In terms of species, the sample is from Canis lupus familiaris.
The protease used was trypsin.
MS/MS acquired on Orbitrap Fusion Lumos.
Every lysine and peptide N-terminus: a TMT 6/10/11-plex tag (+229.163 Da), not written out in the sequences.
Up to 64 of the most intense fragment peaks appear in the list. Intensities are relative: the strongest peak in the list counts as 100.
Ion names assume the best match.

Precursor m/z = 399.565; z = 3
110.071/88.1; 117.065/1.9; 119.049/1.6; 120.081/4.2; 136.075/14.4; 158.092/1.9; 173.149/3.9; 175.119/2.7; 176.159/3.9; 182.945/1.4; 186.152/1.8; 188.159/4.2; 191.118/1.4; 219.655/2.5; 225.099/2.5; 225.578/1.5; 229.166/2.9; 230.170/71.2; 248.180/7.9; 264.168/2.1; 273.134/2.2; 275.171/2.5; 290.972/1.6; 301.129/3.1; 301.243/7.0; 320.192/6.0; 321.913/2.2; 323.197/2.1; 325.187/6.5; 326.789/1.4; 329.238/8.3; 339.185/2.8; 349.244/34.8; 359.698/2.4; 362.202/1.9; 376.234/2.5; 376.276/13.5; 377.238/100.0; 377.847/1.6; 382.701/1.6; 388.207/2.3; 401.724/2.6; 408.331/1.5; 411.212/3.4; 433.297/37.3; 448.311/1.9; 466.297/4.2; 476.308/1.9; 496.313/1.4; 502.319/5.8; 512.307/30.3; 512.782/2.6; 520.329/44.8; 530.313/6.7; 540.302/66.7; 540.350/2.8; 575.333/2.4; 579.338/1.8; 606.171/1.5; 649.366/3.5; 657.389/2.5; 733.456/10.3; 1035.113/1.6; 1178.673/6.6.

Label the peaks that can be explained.
376.276 y1 +K, 433.297 y2 +G, 520.329 y3 +S, 733.456 y5 +GR, 339.185 b4^2, 382.701 b5^2 +S, 411.212 b6^2 +G, 502.319 y3-18, 230.170 cleaved tag

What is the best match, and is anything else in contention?
M(ox)SGRSGK, 95%